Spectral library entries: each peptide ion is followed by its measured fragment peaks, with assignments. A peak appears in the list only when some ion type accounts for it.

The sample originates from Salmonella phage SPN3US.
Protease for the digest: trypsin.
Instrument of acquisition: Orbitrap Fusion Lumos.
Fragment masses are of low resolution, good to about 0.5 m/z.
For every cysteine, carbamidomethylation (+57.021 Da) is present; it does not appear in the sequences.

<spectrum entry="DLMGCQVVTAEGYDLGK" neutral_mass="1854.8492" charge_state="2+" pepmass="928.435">
<peaks>
  <p mz="104.1" intensity="31" label="imm(M)"/>
  <p mz="129.1" intensity="45" label="y(1)-H2O"/>
  <p mz="136.1" intensity="68" label="imm(Y)"/>
  <p mz="147.2" intensity="31" label="y(1)"/>
  <p mz="201.1" intensity="100" label="a(2)"/>
  <p mz="204.2" intensity="52" label="y(2)"/>
  <p mz="229.1" intensity="94" label="b(2)"/>
  <p mz="317.3" intensity="46" label="y(3)"/>
  <p mz="360.2" intensity="29" label="b(3)"/>
  <p mz="417.3" intensity="32" label="b(4)"/>
  <p mz="432.2" intensity="48" label="y(4)"/>
  <p mz="477.2" intensity="39" label="y(9)^2+"/>
  <p mz="595.3" intensity="23" label="y(5)"/>
  <p mz="652.3" intensity="57" label="y(6)"/>
  <p mz="781.3" intensity="25" label="y(7)"/>
  <p mz="852.4" intensity="38" label="y(8)"/>
  <p mz="953.3" intensity="81" label="y(9)"/>
  <p mz="1052.4" intensity="77" label="y(10)"/>
  <p mz="1151.4" intensity="33" label="y(11)"/>
</peaks>
</spectrum>
Reliability: very high

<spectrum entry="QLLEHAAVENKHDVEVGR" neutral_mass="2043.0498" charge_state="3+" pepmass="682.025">
<peaks>
  <p mz="110.0" intensity="20" label="imm(H)"/>
  <p mz="175.1" intensity="28" label="y(1)"/>
  <p mz="214.1" intensity="30" label="a(2) or y(2)-H2O"/>
  <p mz="242.3" intensity="17" label="b(2)"/>
  <p mz="559.3" intensity="31" label="y(5)"/>
  <p mz="676.3" intensity="100" label="prec-H2O^3+"/>
  <p mz="712.4" intensity="18" label="y(13)^2+"/>
  <p mz="780.8" intensity="20" label="y(14)^2+"/>
  <p mz="811.4" intensity="27" label="y(7)"/>
  <p mz="845.4" intensity="15" label="y(15)^2+ or b(8)-NH3"/>
  <p mz="902.0" intensity="22" label="y(16)^2+"/>
  <p mz="907.4" intensity="22" label="b(16)^2+"/>
</peaks>
</spectrum>
Reliability: very high

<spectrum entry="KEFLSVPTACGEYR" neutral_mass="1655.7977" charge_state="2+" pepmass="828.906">
<peaks>
  <p mz="175.1" intensity="11" label="y(1)"/>
  <p mz="240.1" intensity="13" label="b(2)-H2O"/>
  <p mz="258.1" intensity="8" label="b(2)"/>
  <p mz="338.1" intensity="10" label="y(2)"/>
  <p mz="387.2" intensity="7" label="b(3)-H2O"/>
  <p mz="405.2" intensity="7" label="b(3)"/>
  <p mz="490.3" intensity="6" label="a(4)"/>
  <p mz="500.3" intensity="5" label="b(4)-H2O"/>
  <p mz="501.3" intensity="5" label="b(4)-NH3"/>
  <p mz="518.3" intensity="6" label="b(4)"/>
  <p mz="605.4" intensity="5" label="b(5)"/>
  <p mz="676.3" intensity="8" label="a(6)"/>
  <p mz="684.2" intensity="4" label="y(5)"/>
  <p mz="686.4" intensity="8" label="b(6)-H2O"/>
  <p mz="704.4" intensity="15" label="b(6)"/>
  <p mz="755.2" intensity="4" label="y(6)"/>
  <p mz="819.6" intensity="25" label="prec-H2O^2+"/>
  <p mz="936.4" intensity="5" label="y(8)-NH3"/>
  <p mz="953.3" intensity="100" label="y(8)"/>
  <p mz="954.3" intensity="10" label="y(8) isotope"/>
  <p mz="1052.4" intensity="13" label="y(9)"/>
  <p mz="1139.4" intensity="25" label="y(10)"/>
  <p mz="1399.5" intensity="5" label="y(12)"/>
</peaks>
</spectrum>
Reliability: very high

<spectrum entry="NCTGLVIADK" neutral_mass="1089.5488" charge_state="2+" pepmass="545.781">
<peaks>
  <p mz="129.2" intensity="20" label="y(1)-H2O"/>
  <p mz="147.1" intensity="29" label="y(1)"/>
  <p mz="247.1" intensity="19" label="a(2)"/>
  <p mz="258.1" intensity="21" label="b(2)-NH3"/>
  <p mz="262.1" intensity="43" label="y(2)"/>
  <p mz="275.1" intensity="62" label="b(2)"/>
  <p mz="315.2" intensity="7" label="y(3)-H2O"/>
  <p mz="333.2" intensity="85" label="y(3)"/>
  <p mz="416.1" intensity="9" label="b(4)-NH3"/>
  <p mz="446.3" intensity="84" label="y(4)"/>
  <p mz="479.7" intensity="7" label="y(9)-H2O^2+"/>
  <p mz="488.7" intensity="10" label="y(9)^2+"/>
  <p mz="536.9" intensity="16" label="prec-H2O^2+"/>
  <p mz="658.3" intensity="20" label="y(6)"/>
  <p mz="715.4" intensity="100" label="y(7)"/>
  <p mz="716.4" intensity="6" label="y(7) isotope"/>
  <p mz="798.4" intensity="7" label="y(8)-H2O"/>
  <p mz="816.4" intensity="100" label="y(8)"/>
  <p mz="817.4" intensity="9" label="y(8) isotope"/>
</peaks>
</spectrum>
Reliability: very high